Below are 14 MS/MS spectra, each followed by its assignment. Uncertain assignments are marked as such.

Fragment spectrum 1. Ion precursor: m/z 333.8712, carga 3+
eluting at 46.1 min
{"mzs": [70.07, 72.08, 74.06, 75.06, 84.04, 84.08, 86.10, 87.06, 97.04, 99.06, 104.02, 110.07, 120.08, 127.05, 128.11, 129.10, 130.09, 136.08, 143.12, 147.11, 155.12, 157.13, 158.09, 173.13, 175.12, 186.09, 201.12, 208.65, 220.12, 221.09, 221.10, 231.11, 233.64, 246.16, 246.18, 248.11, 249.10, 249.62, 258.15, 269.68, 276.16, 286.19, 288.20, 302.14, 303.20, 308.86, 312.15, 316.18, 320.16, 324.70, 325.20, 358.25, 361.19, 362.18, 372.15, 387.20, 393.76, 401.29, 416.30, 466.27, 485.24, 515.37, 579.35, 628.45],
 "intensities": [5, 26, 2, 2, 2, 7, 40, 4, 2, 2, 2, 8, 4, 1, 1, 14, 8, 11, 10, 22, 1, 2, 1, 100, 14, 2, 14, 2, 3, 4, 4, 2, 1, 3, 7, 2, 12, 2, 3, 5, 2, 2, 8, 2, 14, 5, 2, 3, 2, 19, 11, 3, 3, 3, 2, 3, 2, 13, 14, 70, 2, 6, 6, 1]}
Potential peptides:
* GS(-18.01)SASLVLKR (confidence 50%)
* GSS(-18.01)ASLVLKR (confidence 25%)
* something unlisted (confidence 25%)
Too few site-determining ions to place the modification firmly.
Fragment annotation (first sequence):
72.08 imm(V)
84.08 imm(K-NH3)
86.10 imm(L/I)
99.06 a2
127.05 b2
158.09 y1-NH3
175.12 y1
186.09 a3
208.65 y3++
286.19 y2-NH3
358.25 y6++
372.15 b5
393.76 y7++
416.30 y3
485.24 b6
515.37 y4
628.45 y5

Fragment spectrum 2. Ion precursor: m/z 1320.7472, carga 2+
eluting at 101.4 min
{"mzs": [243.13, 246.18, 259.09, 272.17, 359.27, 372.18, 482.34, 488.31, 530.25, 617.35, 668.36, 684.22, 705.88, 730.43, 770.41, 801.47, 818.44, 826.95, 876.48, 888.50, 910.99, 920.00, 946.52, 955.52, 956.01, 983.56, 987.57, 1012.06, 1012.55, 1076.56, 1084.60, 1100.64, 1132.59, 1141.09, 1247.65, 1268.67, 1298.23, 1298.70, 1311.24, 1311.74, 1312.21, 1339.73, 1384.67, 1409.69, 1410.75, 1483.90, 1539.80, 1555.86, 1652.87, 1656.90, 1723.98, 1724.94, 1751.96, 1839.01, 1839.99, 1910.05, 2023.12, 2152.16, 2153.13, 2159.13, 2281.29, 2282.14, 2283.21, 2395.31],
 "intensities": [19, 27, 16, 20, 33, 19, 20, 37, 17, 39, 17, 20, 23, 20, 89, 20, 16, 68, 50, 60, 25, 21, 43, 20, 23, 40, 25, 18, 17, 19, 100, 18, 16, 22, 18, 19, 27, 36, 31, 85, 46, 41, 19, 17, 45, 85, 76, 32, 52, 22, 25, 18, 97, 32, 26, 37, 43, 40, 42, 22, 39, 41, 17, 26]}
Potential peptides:
* LLVRPTSSETPSAAELVSAIEELVK as its M+1 isotope (confidence 90%)
Molecular formula: C116H199N29O40 | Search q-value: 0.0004 | From protein: Triple functional domain protein (TRIO, O75962) | Species: Homo sapiens
Fragment annotation:
243.13 EL internal
246.18 y2
259.09 EE internal
359.27 y3
372.18 IEE internal
482.34 b4
488.31 y4
617.35 y5
705.88 b14++
730.43 y6
770.41 b15++
801.47 y7
818.44 b16-NH3++
826.95 b16++
876.48 b17++
888.50 y8
910.99 b18-H2O++
920.00 b18++
946.52 b19-H2O++
955.52 b19++
983.56 b9
987.57 y9
1012.06 b20++
1076.56 b21++
1084.60 b10
1100.64 y10
1132.59 b22-NH3++
1141.09 b22++
1268.67 b12
1311.24 precursor-H2O++
1311.74 precursor-NH3++
1339.73 b13
1410.75 b14
1539.80 b15
1555.86 y15
1652.87 b16
1656.90 y16
1751.96 b17
1839.01 b18
1910.05 b19
2023.12 b20
2152.16 b21
2395.31 y23-H2O

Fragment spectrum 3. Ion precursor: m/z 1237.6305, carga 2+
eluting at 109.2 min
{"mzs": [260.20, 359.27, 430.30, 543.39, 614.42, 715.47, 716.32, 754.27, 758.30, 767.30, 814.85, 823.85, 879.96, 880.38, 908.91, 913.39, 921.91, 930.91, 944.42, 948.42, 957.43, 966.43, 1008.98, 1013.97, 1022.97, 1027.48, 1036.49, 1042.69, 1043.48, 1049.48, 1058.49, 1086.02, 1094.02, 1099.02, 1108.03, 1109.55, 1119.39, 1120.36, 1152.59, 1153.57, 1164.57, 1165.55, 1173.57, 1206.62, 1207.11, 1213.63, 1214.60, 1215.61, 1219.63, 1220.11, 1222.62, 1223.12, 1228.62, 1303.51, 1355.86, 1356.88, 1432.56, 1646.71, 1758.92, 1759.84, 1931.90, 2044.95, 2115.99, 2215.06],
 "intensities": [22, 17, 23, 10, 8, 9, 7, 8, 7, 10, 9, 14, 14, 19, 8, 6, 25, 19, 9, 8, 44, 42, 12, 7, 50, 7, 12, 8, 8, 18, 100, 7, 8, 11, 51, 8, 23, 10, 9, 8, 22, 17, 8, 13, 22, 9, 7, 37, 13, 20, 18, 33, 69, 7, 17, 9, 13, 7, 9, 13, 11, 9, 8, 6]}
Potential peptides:
* AVSGASAGDYSDAIETLLTAIAVIK + a potassium ion in place of a proton (+37.956 Da) (site open) (confidence 90%)
From protein: Cleavage and polyadenylation specificity factor subunit 7 (CPSF7, Q8N684) | Species: Homo sapiens
Fragment annotation:
260.20 y2
359.27 y3
430.30 y4
543.39 y5
614.42 y6
715.47 y7
716.32 b9
879.96 y16++
948.42 b11-H2O
966.43 b11
1042.69 y10
1119.39 b12
1152.59 y23++
1228.62 precursor-H2O++
1303.51 b14
1355.86 y13
1432.56 b15
1646.71 b17
1758.92 y16
1931.90 b20
2044.95 b21
2115.99 b22
2215.06 b23

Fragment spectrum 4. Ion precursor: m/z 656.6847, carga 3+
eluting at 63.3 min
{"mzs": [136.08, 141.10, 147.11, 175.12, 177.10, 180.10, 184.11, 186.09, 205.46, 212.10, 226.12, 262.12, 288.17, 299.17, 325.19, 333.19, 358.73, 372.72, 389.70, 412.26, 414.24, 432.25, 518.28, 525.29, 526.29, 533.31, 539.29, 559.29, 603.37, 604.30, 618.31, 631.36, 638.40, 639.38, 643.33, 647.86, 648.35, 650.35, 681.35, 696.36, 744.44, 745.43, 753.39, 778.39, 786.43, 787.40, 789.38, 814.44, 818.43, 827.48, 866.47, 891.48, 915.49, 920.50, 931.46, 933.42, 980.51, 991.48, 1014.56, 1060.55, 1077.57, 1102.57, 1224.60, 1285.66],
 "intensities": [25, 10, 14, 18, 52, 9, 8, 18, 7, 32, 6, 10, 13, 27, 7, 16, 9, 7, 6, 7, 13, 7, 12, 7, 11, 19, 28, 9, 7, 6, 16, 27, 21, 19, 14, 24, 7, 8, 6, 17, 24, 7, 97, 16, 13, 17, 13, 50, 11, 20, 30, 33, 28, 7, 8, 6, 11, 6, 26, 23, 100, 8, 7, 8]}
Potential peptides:
* (+57.02)-FKGQILM(+15.99)PNIGYGSNKK (confidence 55%)
* FK(+57.02)GQILM(+15.99)PNIGYGSNKK (confidence 20%)
* something unlisted (confidence 25%)
Too few site-determining ions to place the modification firmly.
Fragment annotation (first sequence):
136.08 imm(Y)
147.11 y1
177.10 a1
184.11 PN-CO internal
186.09 GQ internal
212.10 PN internal
299.17 GQI internal
325.19 PNI internal
333.19 b2
372.72 b6++
412.26 GQIL internal
518.28 b4
533.31 y5
539.29 y10++
603.37 a5
604.30 y11-NH3++
631.36 b5
696.36 y6
744.44 b6
753.39 y7
786.43 y15-CH4SO++
818.43 y15++
827.48 b7-CH4SO
866.47 y8
891.48 b7
980.51 y9
1060.55 y10-NH3
1077.57 y10
1102.57 b9
1224.60 y11

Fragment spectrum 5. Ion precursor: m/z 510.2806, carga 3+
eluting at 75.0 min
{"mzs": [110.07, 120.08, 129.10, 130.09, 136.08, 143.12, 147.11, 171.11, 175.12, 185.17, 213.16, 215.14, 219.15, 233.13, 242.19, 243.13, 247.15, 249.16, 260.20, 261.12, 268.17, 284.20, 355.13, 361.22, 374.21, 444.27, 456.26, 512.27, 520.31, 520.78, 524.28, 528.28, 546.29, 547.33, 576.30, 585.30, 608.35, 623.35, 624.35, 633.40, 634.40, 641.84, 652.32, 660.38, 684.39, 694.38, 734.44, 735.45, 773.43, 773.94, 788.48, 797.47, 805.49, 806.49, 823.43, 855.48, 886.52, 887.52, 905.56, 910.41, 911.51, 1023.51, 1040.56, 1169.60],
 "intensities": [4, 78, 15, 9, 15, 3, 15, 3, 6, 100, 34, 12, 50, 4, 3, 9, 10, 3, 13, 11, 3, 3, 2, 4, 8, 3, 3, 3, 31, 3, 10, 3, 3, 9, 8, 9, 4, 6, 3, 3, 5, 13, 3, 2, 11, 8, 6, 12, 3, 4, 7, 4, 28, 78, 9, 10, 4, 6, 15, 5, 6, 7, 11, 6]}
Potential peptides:
* FVIEENLHC(+71.04)IIK (confidence 75%)
* something unlisted (confidence 25%)
Fragment annotation:
110.07 imm(H)
120.08 imm(F)
129.10 y1-H2O
130.09 y1-NH3
147.11 y1
219.15 a2
242.19 y2-H2O
247.15 b2
260.20 y2
456.26 y7++
512.27 y8-NH3++
520.78 y8++
547.33 y4
576.30 y9-H2O++
585.30 y9++
641.84 y10++
684.39 y5
797.47 y6
911.51 y7
1040.56 y8
1169.60 y9

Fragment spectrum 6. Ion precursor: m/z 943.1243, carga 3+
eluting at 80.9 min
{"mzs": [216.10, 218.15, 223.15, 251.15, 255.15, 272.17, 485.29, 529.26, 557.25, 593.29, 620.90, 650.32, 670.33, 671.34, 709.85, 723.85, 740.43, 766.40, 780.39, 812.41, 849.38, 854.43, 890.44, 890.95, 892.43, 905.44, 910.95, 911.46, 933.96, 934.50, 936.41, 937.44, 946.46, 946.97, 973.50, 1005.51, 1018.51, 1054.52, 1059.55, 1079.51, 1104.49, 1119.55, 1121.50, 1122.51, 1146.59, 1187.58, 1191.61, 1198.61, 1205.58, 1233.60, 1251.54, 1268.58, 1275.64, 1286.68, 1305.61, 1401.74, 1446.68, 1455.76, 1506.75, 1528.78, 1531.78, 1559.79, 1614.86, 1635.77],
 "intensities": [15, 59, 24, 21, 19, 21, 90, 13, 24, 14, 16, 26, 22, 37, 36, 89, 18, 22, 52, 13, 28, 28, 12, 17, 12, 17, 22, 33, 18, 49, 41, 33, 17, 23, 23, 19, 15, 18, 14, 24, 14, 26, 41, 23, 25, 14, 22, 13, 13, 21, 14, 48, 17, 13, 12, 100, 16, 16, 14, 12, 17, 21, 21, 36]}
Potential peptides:
* SGAFGHLFRPDNFIFGQSGAGNNW(+31.99)AK (confidence 35%)
* something unlisted (confidence 65%)
Fragment annotation:
216.10 b3
218.15 y2
557.25 b6
593.29 b11++
650.32 b12++
670.33 b7
723.85 b13++
780.39 b14++
849.38 y8
936.41 y9
937.44 precursor-NH3+++
946.46 b17++
973.50 b9
1079.51 y19++
1104.49 y11-NH3
1121.50 y11
1251.54 y12-NH3
1268.58 y12
1305.61 b24++
1446.68 b13
1531.78 a14
1559.79 b14

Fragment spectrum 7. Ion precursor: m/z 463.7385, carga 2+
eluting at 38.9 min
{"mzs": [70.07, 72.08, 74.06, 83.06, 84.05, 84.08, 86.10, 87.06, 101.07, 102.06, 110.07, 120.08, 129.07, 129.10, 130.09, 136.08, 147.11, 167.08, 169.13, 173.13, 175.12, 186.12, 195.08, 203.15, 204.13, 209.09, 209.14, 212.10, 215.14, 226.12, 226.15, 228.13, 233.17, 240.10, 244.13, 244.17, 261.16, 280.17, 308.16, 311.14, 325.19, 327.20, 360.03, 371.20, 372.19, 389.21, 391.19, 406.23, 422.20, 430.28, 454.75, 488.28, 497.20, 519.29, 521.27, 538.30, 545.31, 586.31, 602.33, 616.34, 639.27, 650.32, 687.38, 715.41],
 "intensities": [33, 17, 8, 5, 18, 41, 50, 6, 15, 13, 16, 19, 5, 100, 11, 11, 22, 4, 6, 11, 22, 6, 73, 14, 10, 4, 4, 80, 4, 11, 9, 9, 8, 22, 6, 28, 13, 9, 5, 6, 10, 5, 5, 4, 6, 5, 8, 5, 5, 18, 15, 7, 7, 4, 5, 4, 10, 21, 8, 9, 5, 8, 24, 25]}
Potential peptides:
* QE(-18.01)AADAALR (confidence 90%)
Molecular formula: C38H63N13O14 | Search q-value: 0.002 | From protein: Double-stranded RNA-specific adenosine deaminase (ADAR, P55265) | Species: Homo sapiens
Fragment annotation:
84.05 imm(Q-NH3)
86.10 imm(L/I)
101.07 a1
175.12 y1
212.10 a2
240.10 b2
311.14 b3
391.19 y8-NH3++
430.28 y4
497.20 b5
545.31 y5
616.34 y6
639.27 b7
687.38 y7

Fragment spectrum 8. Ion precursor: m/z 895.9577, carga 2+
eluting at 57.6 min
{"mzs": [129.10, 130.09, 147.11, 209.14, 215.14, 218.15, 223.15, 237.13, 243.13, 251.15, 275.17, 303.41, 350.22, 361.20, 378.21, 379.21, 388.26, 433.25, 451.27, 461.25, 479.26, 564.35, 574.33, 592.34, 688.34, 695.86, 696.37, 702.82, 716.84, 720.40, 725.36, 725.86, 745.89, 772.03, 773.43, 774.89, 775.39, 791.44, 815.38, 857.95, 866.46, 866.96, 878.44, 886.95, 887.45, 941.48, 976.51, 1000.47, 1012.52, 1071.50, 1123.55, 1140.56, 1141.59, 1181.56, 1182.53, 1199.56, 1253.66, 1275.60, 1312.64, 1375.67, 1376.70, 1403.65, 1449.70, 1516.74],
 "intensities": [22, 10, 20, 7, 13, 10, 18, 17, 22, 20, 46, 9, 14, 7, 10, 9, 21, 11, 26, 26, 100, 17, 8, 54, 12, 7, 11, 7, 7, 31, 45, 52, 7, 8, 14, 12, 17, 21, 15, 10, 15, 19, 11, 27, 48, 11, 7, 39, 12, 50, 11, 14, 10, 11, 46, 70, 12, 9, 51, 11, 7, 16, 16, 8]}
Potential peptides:
* EVLPALENNKEQIQK + a calcium ion in place of two protons (+37.947 Da) (site open) (confidence 30%)
* ELVPALENNKEQIQK, carrying a calcium ion in place of two protons (+37.947 Da) at an undetermined site (confidence 10%)
* something unlisted (confidence 60%)
The order of two neighbouring residues is in doubt.
Fragment annotation (first sequence):
129.10 y1-H2O
130.09 y1-NH3
147.11 y1
275.17 y2
388.26 y3
716.84 y12-NH3++
725.36 y12++
725.86 y12++ M+1
866.46 b8
886.95 precursor-H2O++
887.45 precursor-NH3++
1403.65 b12
1449.70 y12
1516.74 b13

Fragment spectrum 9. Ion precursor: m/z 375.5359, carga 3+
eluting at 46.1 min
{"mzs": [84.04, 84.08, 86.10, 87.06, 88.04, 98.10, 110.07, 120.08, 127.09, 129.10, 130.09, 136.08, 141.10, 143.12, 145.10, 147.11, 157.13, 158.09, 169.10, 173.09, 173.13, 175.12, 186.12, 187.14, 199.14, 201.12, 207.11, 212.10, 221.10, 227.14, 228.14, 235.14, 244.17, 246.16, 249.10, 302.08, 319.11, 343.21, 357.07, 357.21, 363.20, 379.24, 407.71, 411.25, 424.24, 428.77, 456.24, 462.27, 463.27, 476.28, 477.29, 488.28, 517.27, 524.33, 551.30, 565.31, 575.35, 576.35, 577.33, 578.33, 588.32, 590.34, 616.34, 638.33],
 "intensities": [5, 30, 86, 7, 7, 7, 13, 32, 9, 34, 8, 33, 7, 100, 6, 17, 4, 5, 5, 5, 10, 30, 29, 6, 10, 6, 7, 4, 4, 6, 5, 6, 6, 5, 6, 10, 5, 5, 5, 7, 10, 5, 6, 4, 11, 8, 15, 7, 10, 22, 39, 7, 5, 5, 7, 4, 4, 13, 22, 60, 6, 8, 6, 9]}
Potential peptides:
* NVPNLH(+57.02)VM(+15.99)K (confidence 35%)
* something unlisted (confidence 65%)
Fragment annotation:
84.08 imm(K-NH3)
86.10 imm(L/I)
87.06 a1
110.07 imm(H)
129.10 y1-H2O
130.09 y1-NH3
147.11 y1
186.12 a2
407.71 y6++
424.24 y7-CH4SO++
456.24 y7++

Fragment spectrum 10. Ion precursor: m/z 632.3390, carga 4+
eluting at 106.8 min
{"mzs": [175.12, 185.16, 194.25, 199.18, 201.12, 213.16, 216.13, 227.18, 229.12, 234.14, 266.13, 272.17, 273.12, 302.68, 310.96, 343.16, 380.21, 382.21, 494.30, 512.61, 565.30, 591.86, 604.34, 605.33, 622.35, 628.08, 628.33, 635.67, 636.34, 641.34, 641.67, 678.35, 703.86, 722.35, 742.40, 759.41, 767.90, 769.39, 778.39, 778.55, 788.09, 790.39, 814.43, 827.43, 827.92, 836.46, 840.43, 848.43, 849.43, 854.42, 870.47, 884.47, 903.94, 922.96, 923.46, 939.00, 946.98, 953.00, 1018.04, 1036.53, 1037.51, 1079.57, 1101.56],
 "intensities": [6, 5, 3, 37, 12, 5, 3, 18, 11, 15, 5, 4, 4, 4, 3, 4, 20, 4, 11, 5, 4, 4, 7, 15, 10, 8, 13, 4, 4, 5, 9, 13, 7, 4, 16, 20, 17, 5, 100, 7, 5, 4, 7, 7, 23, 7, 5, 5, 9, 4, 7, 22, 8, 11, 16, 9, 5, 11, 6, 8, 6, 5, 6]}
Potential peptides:
* IIVENLFYPVTLDVLHQIFSK plus a calcium ion in place of two protons (+37.947 Da), site not determined (confidence 40%)
* something unlisted (confidence 60%)
Fragment annotation:
199.18 a2
216.13 y2-H2O
227.18 b2
234.14 y2
302.68 y5-H2O++
343.16 VEN internal
380.21 y6++
494.30 y4
604.34 y5-H2O
605.33 y5-NH3
622.35 y5
628.08 precursor-NH3++++
742.40 y6-NH3
759.41 y6
767.90 y13++
840.43 y14-H2O++
849.43 y14++
922.96 y15++
923.46 y15++ M+1
953.00 b16++
1036.53 y17++

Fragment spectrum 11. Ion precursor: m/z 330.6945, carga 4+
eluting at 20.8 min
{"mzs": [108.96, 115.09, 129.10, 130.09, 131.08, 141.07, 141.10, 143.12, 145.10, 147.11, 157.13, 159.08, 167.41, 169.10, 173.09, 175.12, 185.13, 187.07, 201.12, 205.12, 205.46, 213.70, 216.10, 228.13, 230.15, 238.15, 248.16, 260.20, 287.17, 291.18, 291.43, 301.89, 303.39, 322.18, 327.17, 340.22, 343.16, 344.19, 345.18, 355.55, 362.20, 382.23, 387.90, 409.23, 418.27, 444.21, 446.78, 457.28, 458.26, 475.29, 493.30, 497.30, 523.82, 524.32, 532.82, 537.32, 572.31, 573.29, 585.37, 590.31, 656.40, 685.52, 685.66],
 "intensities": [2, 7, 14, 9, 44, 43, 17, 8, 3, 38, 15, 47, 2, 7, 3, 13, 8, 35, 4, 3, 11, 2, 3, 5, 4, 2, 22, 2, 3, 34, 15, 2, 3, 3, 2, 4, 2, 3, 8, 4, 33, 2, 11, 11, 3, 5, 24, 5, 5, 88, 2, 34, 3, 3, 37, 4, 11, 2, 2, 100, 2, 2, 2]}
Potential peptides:
* SAPATGGVK(+14.02)KPHR (confidence 85%)
* something unlisted (confidence 15%)
Molecular formula: C57H98N20O16 | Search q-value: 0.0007
Fragment annotation:
131.08 a2
141.07 b2-H2O
159.08 b2
175.12 y1
205.12 y3++
216.10 TGG internal
228.13 a3
291.18 y11++++
291.43 y11++++ M+1
327.17 b4
340.22 y5++
355.55 y10+++
387.90 y11+++
409.23 y3
418.27 y7++
446.78 y8++
497.30 y9++
523.82 y10-H2O++
524.32 y10-H2O++ M+1
532.82 y10++
537.32 y4

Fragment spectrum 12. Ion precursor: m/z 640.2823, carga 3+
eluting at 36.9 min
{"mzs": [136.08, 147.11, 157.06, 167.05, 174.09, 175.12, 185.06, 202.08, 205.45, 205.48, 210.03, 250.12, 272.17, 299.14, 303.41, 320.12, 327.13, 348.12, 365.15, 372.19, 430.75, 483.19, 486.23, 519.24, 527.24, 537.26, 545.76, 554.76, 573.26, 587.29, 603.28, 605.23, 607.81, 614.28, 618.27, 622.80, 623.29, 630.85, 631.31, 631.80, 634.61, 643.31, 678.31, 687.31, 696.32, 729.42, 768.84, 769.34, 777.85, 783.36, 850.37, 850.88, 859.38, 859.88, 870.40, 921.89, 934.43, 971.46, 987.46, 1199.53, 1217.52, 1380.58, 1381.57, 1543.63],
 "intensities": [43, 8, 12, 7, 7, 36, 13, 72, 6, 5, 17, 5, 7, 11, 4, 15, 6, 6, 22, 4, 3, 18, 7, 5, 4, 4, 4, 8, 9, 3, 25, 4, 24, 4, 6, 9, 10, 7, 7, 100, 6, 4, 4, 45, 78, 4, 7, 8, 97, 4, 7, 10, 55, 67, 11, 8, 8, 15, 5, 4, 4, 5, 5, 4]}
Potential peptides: not identified

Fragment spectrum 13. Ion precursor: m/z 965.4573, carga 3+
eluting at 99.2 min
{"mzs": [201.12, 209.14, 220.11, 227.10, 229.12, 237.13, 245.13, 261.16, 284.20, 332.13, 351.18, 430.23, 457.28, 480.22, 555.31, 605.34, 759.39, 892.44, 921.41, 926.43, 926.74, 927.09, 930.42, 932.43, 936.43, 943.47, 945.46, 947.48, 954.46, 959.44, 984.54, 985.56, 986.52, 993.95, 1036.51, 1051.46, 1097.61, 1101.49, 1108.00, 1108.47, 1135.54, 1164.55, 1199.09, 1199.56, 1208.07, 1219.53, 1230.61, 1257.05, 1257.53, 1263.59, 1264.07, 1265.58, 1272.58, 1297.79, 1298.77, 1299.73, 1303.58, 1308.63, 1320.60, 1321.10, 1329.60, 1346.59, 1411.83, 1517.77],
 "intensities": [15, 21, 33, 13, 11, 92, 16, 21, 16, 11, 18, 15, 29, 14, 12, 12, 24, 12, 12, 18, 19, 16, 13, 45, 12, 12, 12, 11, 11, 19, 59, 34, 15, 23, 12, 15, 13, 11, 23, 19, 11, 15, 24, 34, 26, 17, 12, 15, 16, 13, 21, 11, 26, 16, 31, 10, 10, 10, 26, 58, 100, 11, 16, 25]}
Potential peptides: no reliable match

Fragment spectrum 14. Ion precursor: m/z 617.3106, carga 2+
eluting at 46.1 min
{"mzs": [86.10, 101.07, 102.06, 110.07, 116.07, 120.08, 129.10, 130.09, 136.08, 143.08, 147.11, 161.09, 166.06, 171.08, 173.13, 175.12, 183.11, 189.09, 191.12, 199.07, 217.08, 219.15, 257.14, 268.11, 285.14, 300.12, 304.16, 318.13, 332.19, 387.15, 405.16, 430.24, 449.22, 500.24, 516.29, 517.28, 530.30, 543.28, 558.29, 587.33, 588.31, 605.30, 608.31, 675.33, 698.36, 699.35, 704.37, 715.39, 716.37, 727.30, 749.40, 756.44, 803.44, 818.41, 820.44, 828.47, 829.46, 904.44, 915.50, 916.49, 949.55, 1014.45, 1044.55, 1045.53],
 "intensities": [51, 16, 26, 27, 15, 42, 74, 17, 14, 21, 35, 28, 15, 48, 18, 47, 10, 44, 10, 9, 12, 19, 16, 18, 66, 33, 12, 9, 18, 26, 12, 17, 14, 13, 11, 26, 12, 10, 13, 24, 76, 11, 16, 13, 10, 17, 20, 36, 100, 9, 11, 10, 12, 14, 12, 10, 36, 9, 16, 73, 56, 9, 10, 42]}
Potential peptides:
* STESLQANVQ(+0.98)R (confidence 70%)
* STESLQAN(+0.98)VQR (confidence 25%)
Too few site-determining ions to place the modification firmly.
From protein: Large ribosomal subunit protein eL13 (RPL13, P26373) | Species: Homo sapiens
Fragment annotation (first sequence):
86.10 imm(L/I)
101.07 imm(Q)
102.06 imm(E)
161.09 a2
171.08 b2-H2O
175.12 y1
189.09 b2
199.07 ES-H2O internal
217.08 ES internal
300.12 b3-H2O
304.16 y2
318.13 b3
387.15 b4-H2O
405.16 b4
500.24 b5-H2O
517.28 y4
588.31 y5
699.35 y6-NH3
716.37 y6
829.46 y7
916.49 y8
1045.53 y9

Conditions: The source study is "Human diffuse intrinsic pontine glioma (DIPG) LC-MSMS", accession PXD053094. The sample was obtained from Homo sapiens. Experimental condition: material: anti-Flag immunoprecipitate from whole-cell lysate; extract: Flag affinity pull-down, SDS-PAGE gel bands. Protease used: trypsin. Acquisition details: instrument Q Exactive HF, fragmentation HCD.